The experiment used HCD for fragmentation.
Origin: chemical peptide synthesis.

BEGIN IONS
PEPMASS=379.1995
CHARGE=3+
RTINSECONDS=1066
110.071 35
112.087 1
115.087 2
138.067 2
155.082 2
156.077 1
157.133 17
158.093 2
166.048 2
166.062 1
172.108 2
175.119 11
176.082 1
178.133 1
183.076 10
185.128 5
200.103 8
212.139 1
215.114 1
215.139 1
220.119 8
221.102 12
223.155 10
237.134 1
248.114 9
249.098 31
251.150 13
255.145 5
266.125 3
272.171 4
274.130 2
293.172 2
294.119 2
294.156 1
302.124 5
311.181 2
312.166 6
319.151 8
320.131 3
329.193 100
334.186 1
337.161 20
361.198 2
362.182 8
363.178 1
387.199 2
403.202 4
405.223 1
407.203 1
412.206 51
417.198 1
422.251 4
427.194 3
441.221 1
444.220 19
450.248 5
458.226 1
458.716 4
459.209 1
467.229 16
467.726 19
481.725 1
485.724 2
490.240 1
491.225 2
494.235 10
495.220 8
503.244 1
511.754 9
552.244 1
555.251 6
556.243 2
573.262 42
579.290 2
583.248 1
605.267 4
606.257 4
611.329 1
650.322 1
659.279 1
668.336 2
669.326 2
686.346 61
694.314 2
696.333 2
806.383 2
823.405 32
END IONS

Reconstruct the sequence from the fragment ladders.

The precursor, m/z 379.1995 with charge state 3+, has neutral mass 1134.577 Da.

From a start of water plus a proton (19.018), the y ions read from the C-terminal end:
y1 175.119: +156.101 = R
y2 272.171: +97.052 = P
y3 329.193: +57.022 = G
y4 444.220: +115.027 = D
y5 573.262: +129.042 = E
y6 686.346: +113.084 = L/I
y7 823.405: +137.059 = H
From the last y ion up to MH+: 312.18 = a gap, left open

The b ions, taken from the N-terminus, build up from a proton (1.007):
b2 185.128: +184.121 = possibly A + L/I (order not shown)
b4 450.248: +265.120 = possibly H + Q (order not shown)

Joining the ladders at b 185.128 and y 823.405: 128.06 = Q

Reading, N- to C-terminus: <184.121>QHLEDGPR (unresolved stretches are given as masses). I and L are not distinguished.

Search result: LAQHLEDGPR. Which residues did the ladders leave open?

184.121: LA, 184.121 by calculation
Its calculated mass is 1134.578 Da, and the precursor gives 1134.577.

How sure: near certain
What each peak is:
175.119,y1
272.171,y2
329.193,y3
444.220,y4
573.262,y5
686.346,y6
823.405,y7
412.206,y7^2
511.754,y9^2
185.128,b2
450.248,b4
158.093,y1-NH3
255.145,y2-NH3
311.181,y3-H2O
312.166,y3-NH3
427.194,y4-NH3
555.251,y5-H2O
668.336,y6-H2O
669.326,y6-NH3
806.383,y7-NH3
403.202,y7-H2O^2
467.229,y8-H2O^2
467.726,y8-NH3^2
503.244,y9-NH3^2
157.133,a2
422.251,a4
155.082,int(GP)
172.108,int(AQ-CO)
200.103,int(AQ)
223.155,int(HL-CO)
251.150,int(HL)
266.125,int(QH)
337.161,int(AQH)
495.220,int(HLED)
110.071,Imm-H
112.087,Imm-R-NH3